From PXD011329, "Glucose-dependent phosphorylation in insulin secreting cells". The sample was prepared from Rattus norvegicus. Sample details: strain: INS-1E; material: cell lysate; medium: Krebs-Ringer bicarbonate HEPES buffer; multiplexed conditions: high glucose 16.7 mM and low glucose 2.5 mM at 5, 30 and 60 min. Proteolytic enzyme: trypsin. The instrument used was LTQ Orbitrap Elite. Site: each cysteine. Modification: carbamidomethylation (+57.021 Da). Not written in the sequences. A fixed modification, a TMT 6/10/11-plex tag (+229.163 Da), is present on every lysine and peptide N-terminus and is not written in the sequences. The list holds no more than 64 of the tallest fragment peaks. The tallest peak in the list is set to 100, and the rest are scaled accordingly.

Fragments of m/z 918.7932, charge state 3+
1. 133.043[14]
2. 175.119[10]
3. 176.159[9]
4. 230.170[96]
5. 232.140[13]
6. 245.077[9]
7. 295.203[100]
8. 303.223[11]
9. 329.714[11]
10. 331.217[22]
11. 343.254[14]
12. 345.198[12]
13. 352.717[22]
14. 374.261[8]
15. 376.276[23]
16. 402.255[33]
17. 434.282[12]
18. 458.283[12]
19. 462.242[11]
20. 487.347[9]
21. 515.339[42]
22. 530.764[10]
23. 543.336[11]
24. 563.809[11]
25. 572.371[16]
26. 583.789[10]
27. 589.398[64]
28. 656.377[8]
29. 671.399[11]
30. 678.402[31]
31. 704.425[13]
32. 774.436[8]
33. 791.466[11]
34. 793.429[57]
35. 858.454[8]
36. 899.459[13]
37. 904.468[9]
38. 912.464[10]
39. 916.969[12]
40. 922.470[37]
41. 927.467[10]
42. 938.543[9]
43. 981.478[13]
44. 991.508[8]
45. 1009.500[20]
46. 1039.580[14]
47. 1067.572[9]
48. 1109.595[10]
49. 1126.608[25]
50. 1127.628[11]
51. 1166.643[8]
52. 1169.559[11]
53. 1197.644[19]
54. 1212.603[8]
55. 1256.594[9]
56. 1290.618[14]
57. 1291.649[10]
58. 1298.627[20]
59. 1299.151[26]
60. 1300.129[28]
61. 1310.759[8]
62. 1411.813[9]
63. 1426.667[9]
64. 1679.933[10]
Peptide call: TALYDESCSSTLASTFSN(deam)GRK (99%)
Chemical formula: C111[13C]8H190N28[15N]2O42S
Monoisotopic mass: 2753.3584 Da
Intensity explained: 63%
Backbone bonds with an ion: 14 of 20
From protein: Neuroendocrine convertase 2 (Pcsk2, P28841)
Organism: Rattus norvegicus
Precursor neutral mass: 2753.358 Da
Residues the ladder does not order: C8-L12, T15-F16, G19-R20
Ion assignments: y3^2+ at 295.203, cleaved tag at 230.170, y3 at 589.398, b5 at 793.429, b3 at 515.339, b6 at 922.470, b2 at 402.255, b4 at 678.402, y8 at 1126.608, y1 at 376.276, b1 at 331.217, y4^2+ at 352.717, b7 at 1009.500, y9 at 1197.644, y3-17 at 572.371, y7 at 1039.580, imm(C(cam)) at 133.043, y4 at 704.425, y16^2+ at 981.478, a1 at 303.223, y5 at 791.466, y8^2+ at 563.809, int DE at 245.077, b6-18 at 904.468, a3 at 487.347, y5-17 at 774.436, a2 at 374.261